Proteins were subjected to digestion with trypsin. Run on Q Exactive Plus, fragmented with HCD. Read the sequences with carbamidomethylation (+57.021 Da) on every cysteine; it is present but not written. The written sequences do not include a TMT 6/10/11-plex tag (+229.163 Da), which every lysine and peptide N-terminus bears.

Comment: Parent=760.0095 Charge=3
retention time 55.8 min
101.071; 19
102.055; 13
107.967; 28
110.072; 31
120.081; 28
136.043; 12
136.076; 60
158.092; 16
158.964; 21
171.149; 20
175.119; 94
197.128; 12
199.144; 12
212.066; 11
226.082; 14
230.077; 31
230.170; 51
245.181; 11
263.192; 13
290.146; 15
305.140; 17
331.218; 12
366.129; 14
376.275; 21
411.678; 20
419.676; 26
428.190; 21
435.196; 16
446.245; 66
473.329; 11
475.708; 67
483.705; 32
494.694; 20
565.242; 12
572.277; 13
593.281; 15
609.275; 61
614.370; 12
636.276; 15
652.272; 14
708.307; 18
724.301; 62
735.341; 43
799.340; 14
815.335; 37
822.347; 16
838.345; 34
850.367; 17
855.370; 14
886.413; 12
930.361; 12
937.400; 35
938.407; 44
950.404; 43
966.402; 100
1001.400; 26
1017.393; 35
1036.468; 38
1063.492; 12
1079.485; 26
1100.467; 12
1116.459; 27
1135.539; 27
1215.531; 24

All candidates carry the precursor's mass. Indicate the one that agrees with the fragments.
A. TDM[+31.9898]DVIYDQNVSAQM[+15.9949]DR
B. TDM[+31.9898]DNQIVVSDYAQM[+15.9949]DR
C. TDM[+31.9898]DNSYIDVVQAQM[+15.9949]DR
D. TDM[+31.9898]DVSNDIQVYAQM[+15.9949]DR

B, peptide TDM[+31.9898]DNQIVVSDYAQM[+15.9949]DR.

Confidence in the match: 90%
Explained peaks:
175.119: y1+
290.146: y2+
565.242: y4+
636.276: y5+
799.340: y6+
1001.400: y8+
1100.467: y9+
331.218: b1+
446.245: b2+
609.275: b3+
724.301: b4+
838.345: b5+
966.402: b6+
1079.485: b7+
158.092: y1-NH3+
572.277: y5-CH4SO+
735.341: y6-CH4SO+
850.367: y7-CH4SO+
937.400: y8-CH4SO+
1036.468: y9-CH4SO+
1135.539: y10-CH4SO+
938.407: a6+
366.129: internal-SDY
101.071: immonium Q
136.076: immonium Y
230.170: whole tag